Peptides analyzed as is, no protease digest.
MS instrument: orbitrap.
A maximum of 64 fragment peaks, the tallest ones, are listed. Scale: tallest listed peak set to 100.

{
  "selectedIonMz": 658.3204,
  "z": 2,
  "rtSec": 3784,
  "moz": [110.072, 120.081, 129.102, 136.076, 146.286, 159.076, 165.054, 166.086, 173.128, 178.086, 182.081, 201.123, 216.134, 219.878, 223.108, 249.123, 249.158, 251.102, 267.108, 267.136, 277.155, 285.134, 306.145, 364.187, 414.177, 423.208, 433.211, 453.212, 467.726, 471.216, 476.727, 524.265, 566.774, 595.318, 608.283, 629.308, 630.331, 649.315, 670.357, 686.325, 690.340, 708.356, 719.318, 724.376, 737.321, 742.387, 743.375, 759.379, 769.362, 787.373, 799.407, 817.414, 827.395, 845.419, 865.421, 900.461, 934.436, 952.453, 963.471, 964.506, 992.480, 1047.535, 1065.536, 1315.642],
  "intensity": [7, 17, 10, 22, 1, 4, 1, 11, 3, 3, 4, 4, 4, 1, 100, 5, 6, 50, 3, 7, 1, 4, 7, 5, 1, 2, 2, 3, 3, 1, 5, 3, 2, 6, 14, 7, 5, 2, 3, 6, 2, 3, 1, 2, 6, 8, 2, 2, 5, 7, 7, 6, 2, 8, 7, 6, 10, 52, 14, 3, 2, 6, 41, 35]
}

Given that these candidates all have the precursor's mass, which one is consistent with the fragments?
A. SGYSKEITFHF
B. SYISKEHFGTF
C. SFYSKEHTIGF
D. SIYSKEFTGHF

Pick B, SYISKEHFGTF.

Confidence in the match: 0.99
Matched peaks: 166.09 -> y1, 267.14 -> y2, 471.22 -> y4, 608.28 -> y5, 737.32 -> y6, 865.42 -> y7, 433.21 -> y7^2, 952.45 -> y8, 476.73 -> y8^2, 1065.54 -> y9, 251.10 -> b2, 364.19 -> b3, 708.36 -> b6, 845.42 -> b7, 423.21 -> b7^2, 992.48 -> b8, 249.12 -> y2-18, 306.15 -> y3-18, 453.21 -> y4-18, 719.32 -> y6-18, 934.44 -> y8-18, 467.73 -> y8-18^2, 1047.54 -> y9-18, 524.27 -> y9-18^2, 690.34 -> b6-18, 827.40 -> b7-18, 566.77 -> b10-18^2, 223.11 -> a2, 817.41 -> a7, 649.32 -> precursor-18^2, 159.08 -> int(GT), 173.13 -> int(IS-28), 201.12 -> int(IS), 216.13 -> int(SK), 249.16 -> int(YI-28), 267.11 -> int(EH), 277.16 -> int(YI), 285.13 -> int(HF), 414.18 -> int(EHF), 110.07 -> immonium H, 120.08 -> immonium F, 136.08 -> immonium Y